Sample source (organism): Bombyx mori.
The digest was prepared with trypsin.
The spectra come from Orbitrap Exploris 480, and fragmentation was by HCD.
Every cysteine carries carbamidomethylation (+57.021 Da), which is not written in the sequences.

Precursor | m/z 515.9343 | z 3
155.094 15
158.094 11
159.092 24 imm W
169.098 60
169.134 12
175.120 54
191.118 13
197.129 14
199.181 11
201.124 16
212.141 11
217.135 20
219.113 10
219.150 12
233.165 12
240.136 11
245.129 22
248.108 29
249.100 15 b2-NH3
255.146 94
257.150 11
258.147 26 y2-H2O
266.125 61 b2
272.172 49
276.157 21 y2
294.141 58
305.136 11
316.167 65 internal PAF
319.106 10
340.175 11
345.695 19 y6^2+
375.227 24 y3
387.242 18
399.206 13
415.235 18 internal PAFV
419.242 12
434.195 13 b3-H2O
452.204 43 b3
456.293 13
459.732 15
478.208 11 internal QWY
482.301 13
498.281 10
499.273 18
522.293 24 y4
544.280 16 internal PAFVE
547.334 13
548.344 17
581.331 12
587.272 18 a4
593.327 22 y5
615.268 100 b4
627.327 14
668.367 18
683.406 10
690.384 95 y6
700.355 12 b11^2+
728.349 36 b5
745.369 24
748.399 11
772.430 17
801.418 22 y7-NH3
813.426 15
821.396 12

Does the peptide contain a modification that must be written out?
The answer is no.

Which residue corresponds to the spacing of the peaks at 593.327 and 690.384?
The gap equals 97.057 and corresponds to proline (P), which has a residue mass of 97.053.

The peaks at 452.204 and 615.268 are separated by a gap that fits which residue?
The match is tyrosine (Y): gap 163.064, residue mass 163.063.

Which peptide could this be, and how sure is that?
HQWYLQPAFVEK
ID confidence: 99%

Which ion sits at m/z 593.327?
That peak, m/z 593.327, is y5: the last 5 residues (AFVEK), charge 1+.